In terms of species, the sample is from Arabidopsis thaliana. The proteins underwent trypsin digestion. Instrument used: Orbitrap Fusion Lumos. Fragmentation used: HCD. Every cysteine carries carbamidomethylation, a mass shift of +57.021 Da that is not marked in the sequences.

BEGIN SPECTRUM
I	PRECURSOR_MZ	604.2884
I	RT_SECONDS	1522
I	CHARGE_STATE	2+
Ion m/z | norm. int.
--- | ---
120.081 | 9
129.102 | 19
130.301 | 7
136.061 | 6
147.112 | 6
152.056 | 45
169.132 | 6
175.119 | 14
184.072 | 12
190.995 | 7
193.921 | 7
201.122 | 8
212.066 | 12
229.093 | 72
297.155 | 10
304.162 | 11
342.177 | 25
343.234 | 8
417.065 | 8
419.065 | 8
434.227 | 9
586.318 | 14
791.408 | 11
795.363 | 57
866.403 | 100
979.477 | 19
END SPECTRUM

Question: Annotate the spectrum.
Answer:
175.119 → y1
304.162 → y2
795.363 → y7
866.403 → y8
979.477 → y9
229.093 → b2
342.177 → b3
212.066 → b2-NH3
120.081 → immonium F

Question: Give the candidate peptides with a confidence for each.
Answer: NNIAGTGFEER
Reliability: 99%
Alternative assignments: nothing close